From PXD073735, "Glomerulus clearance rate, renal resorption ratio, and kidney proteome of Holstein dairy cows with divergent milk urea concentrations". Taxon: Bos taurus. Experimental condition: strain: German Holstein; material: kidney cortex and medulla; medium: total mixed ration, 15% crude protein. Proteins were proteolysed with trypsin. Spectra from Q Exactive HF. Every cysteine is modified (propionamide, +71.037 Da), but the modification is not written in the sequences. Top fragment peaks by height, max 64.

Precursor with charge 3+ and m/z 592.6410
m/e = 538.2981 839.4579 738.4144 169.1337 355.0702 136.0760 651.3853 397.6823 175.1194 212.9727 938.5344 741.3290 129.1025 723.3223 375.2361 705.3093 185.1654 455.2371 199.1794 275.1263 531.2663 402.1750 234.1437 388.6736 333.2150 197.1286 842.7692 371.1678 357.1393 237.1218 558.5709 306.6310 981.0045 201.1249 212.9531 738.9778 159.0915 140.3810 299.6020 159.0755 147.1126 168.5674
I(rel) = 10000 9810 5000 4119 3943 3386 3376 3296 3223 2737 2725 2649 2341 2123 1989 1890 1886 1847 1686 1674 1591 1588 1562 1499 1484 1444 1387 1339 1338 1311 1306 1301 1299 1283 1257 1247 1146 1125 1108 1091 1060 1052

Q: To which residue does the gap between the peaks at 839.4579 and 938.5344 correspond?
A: The spacing of 99.0765 matches valine (V), whose residue mass is 99.0684.

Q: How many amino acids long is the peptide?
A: The peptide has 15 residues.

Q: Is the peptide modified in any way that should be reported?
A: Nope.

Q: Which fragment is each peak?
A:
136.0760	immonium Y
169.1337	internal PV-CO
175.1194	y1
197.1286	internal PV
201.1249	internal VT
237.1218	a2
275.1263	internal HH
371.1678	b6++
375.2361	y3
402.1750	b3
538.2981	y4
651.3853	y5
723.3223	b6-H2O
738.4144	y6
741.3290	b6
839.4579	y7
938.5344	y8

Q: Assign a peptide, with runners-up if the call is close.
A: TYHHTTPVTSLYSLR, probability 0.99

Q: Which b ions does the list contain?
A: b3 and b6.